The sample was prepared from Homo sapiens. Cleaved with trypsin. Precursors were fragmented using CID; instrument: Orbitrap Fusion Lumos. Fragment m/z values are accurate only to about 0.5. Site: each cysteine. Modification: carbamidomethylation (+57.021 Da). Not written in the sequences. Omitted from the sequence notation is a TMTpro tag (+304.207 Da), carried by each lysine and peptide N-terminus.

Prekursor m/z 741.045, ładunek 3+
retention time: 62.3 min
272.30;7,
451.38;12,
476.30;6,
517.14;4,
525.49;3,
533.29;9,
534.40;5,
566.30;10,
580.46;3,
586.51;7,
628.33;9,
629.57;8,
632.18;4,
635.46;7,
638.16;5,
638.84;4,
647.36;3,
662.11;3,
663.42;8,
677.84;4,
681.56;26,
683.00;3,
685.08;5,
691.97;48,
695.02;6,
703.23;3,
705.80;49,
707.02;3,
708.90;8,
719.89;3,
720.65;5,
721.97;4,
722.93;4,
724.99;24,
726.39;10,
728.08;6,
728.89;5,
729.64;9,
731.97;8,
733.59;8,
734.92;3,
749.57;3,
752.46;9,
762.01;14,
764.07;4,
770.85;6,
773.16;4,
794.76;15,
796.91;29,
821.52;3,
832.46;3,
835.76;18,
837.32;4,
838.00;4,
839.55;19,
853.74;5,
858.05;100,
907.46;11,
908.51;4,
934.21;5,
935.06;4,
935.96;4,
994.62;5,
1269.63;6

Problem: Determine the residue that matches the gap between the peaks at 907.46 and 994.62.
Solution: A gap of 87.16 fits serine (S), residue mass 87.03.

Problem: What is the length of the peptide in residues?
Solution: The peptide has 15 residues.

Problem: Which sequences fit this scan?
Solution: ESSSVLSCDISADDK
Confidence: confident

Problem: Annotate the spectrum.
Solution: 451.38 y1, 566.30 y2, 580.46 a3, 635.46 b9^2, 663.42 y3-18, 681.56 y3, 691.97 b10^2, 705.80 y10-18^2 or y10-17^2, 726.39 b11-18^2, 752.46 y4, 762.01 b12-18^2, 764.07 y11^2, 821.52 y5-18, 839.55 y5, 907.46 b6, 908.51 b6 isotope, 994.62 b7, 1269.63 b9

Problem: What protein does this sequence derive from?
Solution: Transducin-like enhancer protein 3 (TLE3, Q04726), residues 740 to 754.

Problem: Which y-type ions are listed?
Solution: y1, y2, y3, y4, y5 and y11.

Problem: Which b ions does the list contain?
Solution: b6, b7, b9 and b10.